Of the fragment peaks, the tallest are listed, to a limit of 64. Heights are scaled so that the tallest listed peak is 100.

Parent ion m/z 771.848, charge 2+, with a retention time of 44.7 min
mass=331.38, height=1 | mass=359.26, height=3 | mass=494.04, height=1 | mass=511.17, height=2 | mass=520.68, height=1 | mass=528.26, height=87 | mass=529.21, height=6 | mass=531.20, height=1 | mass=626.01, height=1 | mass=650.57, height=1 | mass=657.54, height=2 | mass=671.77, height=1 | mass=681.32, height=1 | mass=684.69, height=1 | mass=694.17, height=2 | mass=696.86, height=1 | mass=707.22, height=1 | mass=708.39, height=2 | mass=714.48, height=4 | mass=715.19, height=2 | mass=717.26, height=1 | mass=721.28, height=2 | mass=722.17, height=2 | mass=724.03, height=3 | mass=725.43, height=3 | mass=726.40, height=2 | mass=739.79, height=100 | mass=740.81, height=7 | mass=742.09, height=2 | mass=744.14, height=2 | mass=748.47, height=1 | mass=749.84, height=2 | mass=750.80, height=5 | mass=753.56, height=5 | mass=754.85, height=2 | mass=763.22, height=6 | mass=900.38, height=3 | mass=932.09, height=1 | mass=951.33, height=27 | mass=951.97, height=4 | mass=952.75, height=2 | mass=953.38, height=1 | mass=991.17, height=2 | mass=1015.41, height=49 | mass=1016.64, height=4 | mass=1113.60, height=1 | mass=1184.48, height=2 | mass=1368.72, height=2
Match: (tmt)-EAC(cam)YM(ox)DPQQR - 99%
Molecular formula: C60[13C]4H100N17[15N]O22S2
Calculated mass: 1541.6806 Da
Explained intensity: 42%
Cleavages seen: 4 of 9
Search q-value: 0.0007
From protein: Narbonolide/10-deoxymethynolide synthase PikA1 (PAPYR_8948, A0ABQ8U9J5)
Taxon: Paratrimastix pyriformis
Precursor neutral mass: 1541.681 Da
Residues the ladder does not order: A2-M5, P7-Q9
Assigned peaks:
mass=331.38, height=1 ? | mass=359.26, height=3 b1 | mass=494.04, height=1 ? | mass=511.17, height=2 ? | mass=520.68, height=1 ? | mass=528.26, height=87 y4 | mass=529.21, height=6 y4 13C | mass=531.20, height=1 ? | mass=626.01, height=1 ? | mass=650.57, height=1 ? | mass=657.54, height=2 ? | mass=671.77, height=1 ? | mass=681.32, height=1 ? | mass=684.69, height=1 ? | mass=694.17, height=2 ? | mass=696.86, height=1 ? | mass=707.22, height=1 ? | mass=708.39, height=2 ? | mass=714.48, height=4 ? | mass=715.19, height=2 ? | mass=717.26, height=1 ? | mass=721.28, height=2 ? | mass=722.17, height=2 ? | mass=724.03, height=3 ? | mass=725.43, height=3 a4 | mass=726.40, height=2 ? | mass=739.79, height=100 ? | mass=740.81, height=7 ? | mass=742.09, height=2 ? | mass=744.14, height=2 ? | mass=748.47, height=1 ? | mass=749.84, height=2 ? | mass=750.80, height=5 ? | mass=753.56, height=5 ? | mass=754.85, height=2 ? | mass=763.22, height=6 ? | mass=900.38, height=3 b5 | mass=932.09, height=1 ? | mass=951.33, height=27 ? | mass=951.97, height=4 ? | mass=952.75, height=2 ? | mass=953.38, height=1 ? | mass=991.17, height=2 ? | mass=1015.41, height=49 b6 | mass=1016.64, height=4 ? | mass=1113.60, height=1 ? | mass=1184.48, height=2 y9 | mass=1368.72, height=2 b9

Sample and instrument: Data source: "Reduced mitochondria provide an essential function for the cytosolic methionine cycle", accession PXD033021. The biological source of the sample is Paratrimastix pyriformis. Sample details: material: cells; tmt channels: differential centrifugation subcellular fractions (LOPIT). Protease for the digest: trypsin. Spectra were acquired by CID fragmentation; the instrument was Orbitrap Fusion. Low-resolution MS/MS; allow 0.5 m/z on fragment masses.